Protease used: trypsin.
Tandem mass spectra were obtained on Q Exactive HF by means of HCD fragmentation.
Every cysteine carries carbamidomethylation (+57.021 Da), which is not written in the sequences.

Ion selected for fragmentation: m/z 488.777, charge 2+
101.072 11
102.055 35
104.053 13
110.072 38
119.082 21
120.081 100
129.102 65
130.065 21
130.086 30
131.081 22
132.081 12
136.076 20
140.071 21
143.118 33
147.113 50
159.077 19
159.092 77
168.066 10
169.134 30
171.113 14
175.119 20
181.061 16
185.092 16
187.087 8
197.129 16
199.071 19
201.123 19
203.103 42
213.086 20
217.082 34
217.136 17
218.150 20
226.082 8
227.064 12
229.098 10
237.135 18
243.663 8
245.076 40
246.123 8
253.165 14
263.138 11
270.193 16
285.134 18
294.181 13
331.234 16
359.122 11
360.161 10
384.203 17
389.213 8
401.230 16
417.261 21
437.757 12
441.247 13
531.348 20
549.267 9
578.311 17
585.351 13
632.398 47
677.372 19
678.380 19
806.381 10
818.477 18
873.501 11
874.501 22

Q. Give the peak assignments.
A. 129.102 y1-H2O; 130.086 y1-NH3; 131.081 a2; 147.113 y1; 159.077 b2; 159.092 W immonium; 201.123 y2-NH3; 218.150 y2; 331.234 y3; 401.230 y7-NH3²⁺; 531.348 y5; 632.398 y6; 818.477 y7

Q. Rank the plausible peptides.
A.
* ASWTSILAK (confidence 99%)

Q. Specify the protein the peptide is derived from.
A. TBC1 domain family member 13 (TBC1D13, Q9NVG8), residues 57 to 65.

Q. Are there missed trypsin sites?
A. The peptide contains none.

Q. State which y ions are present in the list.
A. y1, y2, y3, y5, y6 and y7.

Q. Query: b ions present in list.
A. b2.